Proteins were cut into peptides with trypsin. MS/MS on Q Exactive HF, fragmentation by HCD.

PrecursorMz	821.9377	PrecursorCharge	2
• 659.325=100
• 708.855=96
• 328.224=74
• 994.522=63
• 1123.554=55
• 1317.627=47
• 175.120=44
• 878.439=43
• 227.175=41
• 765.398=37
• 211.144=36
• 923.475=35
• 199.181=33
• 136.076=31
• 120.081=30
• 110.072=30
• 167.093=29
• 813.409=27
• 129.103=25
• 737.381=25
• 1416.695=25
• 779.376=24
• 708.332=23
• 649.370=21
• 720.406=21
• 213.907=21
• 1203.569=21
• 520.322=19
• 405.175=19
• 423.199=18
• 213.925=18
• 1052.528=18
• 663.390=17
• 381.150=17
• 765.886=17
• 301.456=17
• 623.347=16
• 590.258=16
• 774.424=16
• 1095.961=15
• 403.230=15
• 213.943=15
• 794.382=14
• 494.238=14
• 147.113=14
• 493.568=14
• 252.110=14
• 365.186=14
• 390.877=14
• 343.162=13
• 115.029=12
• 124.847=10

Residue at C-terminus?
R = arginine.

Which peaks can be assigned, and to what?
175.120 y1
623.347 y5
737.381 y6
923.475 y7
994.522 y8
1123.554 y9
1317.627 y10
659.325 y10++
1416.695 y11
708.855 y11++
765.398 y12++
227.175 b2
520.322 b4
649.370 b5
720.406 b6
199.181 a2
813.409 p-NH3++
423.199 internal-VH[+57.0215]E
494.238 internal-VH[+57.0215]EA
110.072 H immonium
120.081 F immonium

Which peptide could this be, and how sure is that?
IIVH[+57.0215]EAWNSFTIR - 90%

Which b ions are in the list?
b2, b4, b5 and b6.

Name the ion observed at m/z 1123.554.
The m/z 1123.554 peak is y9, meaning the last 9 residues (EAWNSFTIR), charge 1+.

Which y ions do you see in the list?
y1, y5, y6, y7, y8, y9, y10, y11 and y12.